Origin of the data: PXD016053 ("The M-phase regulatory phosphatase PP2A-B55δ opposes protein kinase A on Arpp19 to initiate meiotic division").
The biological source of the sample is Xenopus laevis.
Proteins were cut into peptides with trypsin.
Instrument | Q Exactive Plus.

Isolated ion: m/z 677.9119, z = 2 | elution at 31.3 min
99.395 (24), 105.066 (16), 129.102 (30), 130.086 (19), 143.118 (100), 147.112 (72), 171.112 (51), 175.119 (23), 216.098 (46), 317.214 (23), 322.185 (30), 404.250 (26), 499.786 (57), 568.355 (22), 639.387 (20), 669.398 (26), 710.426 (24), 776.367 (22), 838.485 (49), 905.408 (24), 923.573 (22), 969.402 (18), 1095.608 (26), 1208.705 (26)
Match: RAVLQAAQLSGLK
Confidence in the match: almost certain
Formula: C59H107N19O17
Precursor error: +0.0 ppm
Explained intensity: 64%
Cleavages seen: 8 of 12
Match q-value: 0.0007
Observed mass: 1353.809 Da
Residues whose order the peaks leave open: R1-Q5
Annotated peaks:
- y1-H2O, 129.102
- y1-NH3, 130.086
- int. AV-CO, 143.118
- y1, 147.112
- int. AV, 171.112
- y3, 317.214
- y4, 404.250
- b5, 568.355
- b6, 639.387
- prec-NH3++, 669.398
- b7, 710.426
- b8, 838.485
- b11, 1095.608
- b12, 1208.705